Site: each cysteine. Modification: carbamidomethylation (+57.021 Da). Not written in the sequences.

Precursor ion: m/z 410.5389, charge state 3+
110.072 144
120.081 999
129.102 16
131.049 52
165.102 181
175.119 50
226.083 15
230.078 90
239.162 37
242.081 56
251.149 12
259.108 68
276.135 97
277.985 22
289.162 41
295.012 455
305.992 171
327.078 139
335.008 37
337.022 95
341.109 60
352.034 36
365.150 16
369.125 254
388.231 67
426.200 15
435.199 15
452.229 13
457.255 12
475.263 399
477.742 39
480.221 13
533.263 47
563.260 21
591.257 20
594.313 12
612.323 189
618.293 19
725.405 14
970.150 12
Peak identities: {"175.119": "y1", "289.162": "y2", "388.231": "y3", "475.263": "y4", "612.323": "y5", "725.405": "y6", "477.742": "y8^2", "276.135": "b2", "618.293": "b5", "457.255": "y4-H2O", "594.313": "y5-H2O", "533.263": "y9-NH3^2", "259.108": "b2-NH3", "230.078": "internal DN", "251.149": "internal LH", "452.229": "internal NLHS", "480.221": "internal DNLH", "110.072": "immonium H", "120.081": "immonium F"}
Putative IDs:
1. FQDNLHSVNR, probability 99%
Mods: none
Mass error: -0.0 ppm
Explained intensity: 57%
From protein: Mediator of RNA polymerase II transcription subunit 27 (MED27, Q6P2C8)

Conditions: The sample is from Homo sapiens. Fragmented by HCD.